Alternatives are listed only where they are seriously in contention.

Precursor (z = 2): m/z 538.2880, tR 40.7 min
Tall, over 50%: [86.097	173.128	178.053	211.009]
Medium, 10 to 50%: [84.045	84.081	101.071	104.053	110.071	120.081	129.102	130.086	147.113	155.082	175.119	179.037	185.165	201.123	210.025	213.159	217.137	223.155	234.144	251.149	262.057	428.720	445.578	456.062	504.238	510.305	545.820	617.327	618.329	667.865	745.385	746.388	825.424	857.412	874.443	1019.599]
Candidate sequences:
1. HIQAFFNAK | probable
Mass error: +0.4 ppm; Share of listed intensity explained: 41%; Source protein: Zinc finger protein 551 (ZNF551, Q7Z340); Taxon: Homo sapiens; Measured neutral mass: 1074.561 Da
Peaks accounted for:
84.045 → immonium Q-NH3
84.081 → immonium K-NH3
86.097 → immonium L/I
101.071 → immonium Q
110.071 → immonium H
120.081 → immonium F
129.102 → y1-H2O+
130.086 → y1-NH3+
147.113 → y1+
201.123 → y2-NH3+
223.155 → a2+
251.149 → b2+
825.424 → y7+

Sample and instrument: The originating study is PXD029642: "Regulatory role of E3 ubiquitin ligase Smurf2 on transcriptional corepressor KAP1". In terms of species, the sample is from Homo sapiens. Sample conditions: strain: HEK293T; material: cells; genotype: FLAG-KAP1 overexpression. Cleaved with trypsin. Instrument: Q Exactive; fragmentation: HCD.